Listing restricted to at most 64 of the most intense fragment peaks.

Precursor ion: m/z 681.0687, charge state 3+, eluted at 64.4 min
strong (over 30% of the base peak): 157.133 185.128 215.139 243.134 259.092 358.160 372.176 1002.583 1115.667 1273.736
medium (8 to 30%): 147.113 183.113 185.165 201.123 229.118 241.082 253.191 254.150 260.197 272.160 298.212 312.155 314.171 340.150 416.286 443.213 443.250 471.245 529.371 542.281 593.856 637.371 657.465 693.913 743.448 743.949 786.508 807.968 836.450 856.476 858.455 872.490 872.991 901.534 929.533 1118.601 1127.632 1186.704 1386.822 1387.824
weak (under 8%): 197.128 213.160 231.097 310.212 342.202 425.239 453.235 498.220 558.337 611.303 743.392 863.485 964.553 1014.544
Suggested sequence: LAIQ(+0.98)EVISALTDEKIGVIK, near certain
Formula: C92H161N21O30 | Backbone bonds with an ion: 17 of 18 | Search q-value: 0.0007 | Precursor neutral mass: 2040.184 Da
Identified fragments:
mz,ion
147.113,y1
260.197,y2
416.286,y4
529.371,y5
657.465,y6
786.508,y7
901.534,y8
1002.583,y9
1115.667,y10
558.337,y10++
1186.704,y11
593.856,y11++
1273.736,y12
637.371,y12++
1386.822,y13
693.913,y13++
743.448,y14++
807.968,y15++
872.490,y16++
964.553,y18++
185.128,b2
298.212,b3
863.485,y16-H2O++
157.133,a2
183.113,int(IS-H2O)
185.165,int(VI-CO)
197.128,int(LT-H2O)
201.123,int(IS)
213.160,int(VI)
215.139,int(LT)
229.118,int(EV)
231.097,int(Q(+0.98)E-CO)
241.082,int(Q(+0.98)E-H2O)
243.134,int(IQ(+0.98))
254.150,int(ISA-H2O)
259.092,int(Q(+0.98)E)
272.160,int(ISA)
314.171,int(AIQ(+0.98))
340.150,int(Q(+0.98)EV-H2O)
342.202,int(EVI)
358.160,int(Q(+0.98)EV)
372.176,int(IQ(+0.98)E)
443.213,int(AIQ(+0.98)E)
471.245,int(IQ(+0.98)EV)
743.949,y14++ M+1
872.991,y16++ M+1
1387.824,y13 M+1

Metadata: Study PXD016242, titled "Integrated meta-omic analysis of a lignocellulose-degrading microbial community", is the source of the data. The sample: organism: SEM1b microbial consortium (Ruminiclostridium thermocellum, Coprothermobacter proteolyticus, Methanothermobacter thermautotrophicus and others); material: cells from culture; medium: spruce cellulose medium; time: 23 h. The digest was prepared with trypsin. Fragmentation was carried out by HCD, with Q Exactive as the instrument.